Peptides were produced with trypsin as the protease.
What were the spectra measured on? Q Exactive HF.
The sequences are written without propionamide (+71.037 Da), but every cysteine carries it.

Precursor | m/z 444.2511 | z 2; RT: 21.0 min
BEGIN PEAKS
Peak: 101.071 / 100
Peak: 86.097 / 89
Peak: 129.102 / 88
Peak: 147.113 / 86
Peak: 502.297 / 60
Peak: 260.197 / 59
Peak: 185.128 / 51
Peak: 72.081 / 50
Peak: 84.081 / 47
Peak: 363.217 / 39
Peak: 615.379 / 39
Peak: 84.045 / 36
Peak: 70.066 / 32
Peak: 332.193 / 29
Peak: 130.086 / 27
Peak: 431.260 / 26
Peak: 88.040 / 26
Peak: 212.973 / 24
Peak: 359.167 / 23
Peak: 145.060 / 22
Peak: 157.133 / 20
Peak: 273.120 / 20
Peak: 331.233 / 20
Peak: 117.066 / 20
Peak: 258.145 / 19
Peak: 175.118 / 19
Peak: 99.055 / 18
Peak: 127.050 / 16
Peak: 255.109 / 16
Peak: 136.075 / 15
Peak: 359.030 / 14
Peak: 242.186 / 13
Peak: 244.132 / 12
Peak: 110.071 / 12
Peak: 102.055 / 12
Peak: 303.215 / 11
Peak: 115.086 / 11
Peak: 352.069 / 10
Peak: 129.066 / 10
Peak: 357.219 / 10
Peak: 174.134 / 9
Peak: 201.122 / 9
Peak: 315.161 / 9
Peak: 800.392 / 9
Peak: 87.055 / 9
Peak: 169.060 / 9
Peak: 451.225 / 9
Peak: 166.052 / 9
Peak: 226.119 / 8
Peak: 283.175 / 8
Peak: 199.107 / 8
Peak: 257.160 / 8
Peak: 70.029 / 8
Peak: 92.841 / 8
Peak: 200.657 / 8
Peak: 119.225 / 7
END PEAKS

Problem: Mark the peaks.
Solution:
72.081 imm(V)
84.045 imm(Q-NH3)
84.081 imm(K-NH3)
86.097 imm(L/I)
101.071 imm(Q)
117.066 a2
127.050 b2-H2O
129.102 y1-H2O
130.086 y1-NH3
145.060 b2
147.113 y1
255.109 b3-H2O
257.160 y2-H2O
258.145 y2-NH3
273.120 b3
332.193 y3
431.260 y4
502.297 y5
615.379 y6

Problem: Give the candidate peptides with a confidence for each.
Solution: GSQLAVGQK [0.99]

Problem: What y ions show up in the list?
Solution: y1, y3, y4, y5 and y6.

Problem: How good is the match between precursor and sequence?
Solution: theoretical_mz=444.2509; error=+0.5 ppm.

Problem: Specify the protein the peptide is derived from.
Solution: Antigen peptide transporter 2 (TAP2, E1BJS0), residues 617 to 625; it is shared, with other genes numbering 2.